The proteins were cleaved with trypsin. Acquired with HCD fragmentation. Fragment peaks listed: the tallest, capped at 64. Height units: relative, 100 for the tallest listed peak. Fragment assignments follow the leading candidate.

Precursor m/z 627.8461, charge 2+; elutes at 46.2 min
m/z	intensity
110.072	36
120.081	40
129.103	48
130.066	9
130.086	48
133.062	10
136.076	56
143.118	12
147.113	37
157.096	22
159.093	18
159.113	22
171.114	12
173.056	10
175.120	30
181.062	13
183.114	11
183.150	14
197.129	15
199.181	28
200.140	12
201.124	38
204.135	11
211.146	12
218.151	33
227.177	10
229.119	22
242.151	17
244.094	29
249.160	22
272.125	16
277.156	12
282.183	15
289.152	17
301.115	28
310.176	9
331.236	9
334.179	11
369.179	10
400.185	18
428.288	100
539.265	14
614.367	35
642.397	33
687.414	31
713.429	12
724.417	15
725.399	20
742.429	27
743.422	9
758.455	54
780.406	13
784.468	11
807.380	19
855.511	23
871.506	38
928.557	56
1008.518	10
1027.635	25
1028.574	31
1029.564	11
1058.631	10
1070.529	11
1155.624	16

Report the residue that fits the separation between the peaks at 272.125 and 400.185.
The step is 128.060; glutamine (Q) has residue mass 128.059 and matches it.

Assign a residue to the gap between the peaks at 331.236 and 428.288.
The residue mass of proline (P) is 97.053, which matches the gap of 97.052.

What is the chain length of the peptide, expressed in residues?
The peptide has 11 residues.

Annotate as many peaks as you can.
147.113 (y1 +K), 218.151 (y2 +A), 331.236 (y3 +L), 428.288 (y4 +P), 614.367 (y5 +W), 742.429 (y6 +Q), 855.511 (y7 +I), 1155.624 (y10 +GDQ), 157.096 (b2 +VG), 272.125 (b3 +D), 400.185 (b4 +Q), 130.086 (y1-17), 200.140 (y2-18), 201.124 (y2-17), 725.399 (y6-17), 129.103 (a2), 282.183 (internal-PLA), 301.115 (internal-GDQ), 159.093 (immonium W)

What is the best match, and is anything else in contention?
VGDQIQWPLAK
Estimated confidence: very strong

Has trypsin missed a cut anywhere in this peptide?
Zero.

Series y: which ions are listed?
y1, y2, y3, y4, y5, y6, y7 and y10.